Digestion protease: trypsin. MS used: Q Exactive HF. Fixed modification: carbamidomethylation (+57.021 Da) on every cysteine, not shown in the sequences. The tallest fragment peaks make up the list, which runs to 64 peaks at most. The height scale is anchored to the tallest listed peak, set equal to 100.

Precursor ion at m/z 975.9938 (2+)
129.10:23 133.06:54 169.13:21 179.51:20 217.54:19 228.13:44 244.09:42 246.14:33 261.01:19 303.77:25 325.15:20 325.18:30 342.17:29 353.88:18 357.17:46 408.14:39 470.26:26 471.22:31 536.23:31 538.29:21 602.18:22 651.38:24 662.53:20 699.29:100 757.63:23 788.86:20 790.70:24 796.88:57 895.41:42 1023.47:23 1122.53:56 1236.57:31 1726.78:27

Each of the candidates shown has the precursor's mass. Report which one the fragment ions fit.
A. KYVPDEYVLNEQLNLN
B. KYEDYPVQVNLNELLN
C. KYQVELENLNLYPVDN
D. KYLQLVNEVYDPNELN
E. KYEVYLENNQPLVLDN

Option B.

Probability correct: 99%
Annotated peaks:
- y1+, 133.06
- y2+, 246.14
- b4+, 536.23
- b5+, 699.29
- b7+, 895.41
- b8+, 1023.47
- b9+, 1122.53
- b10+, 1236.57
- b13++, 796.88
- y2-H2O+, 228.13
- y4-H2O+, 470.26
- internal NE, 244.09
- internal PVQ, 325.18
- internal QVN, 342.17
- internal LNE, 357.17
- internal YED, 408.14
- internal NLNE, 471.22
- internal PVQVN, 538.29
- internal PVQVNL, 651.38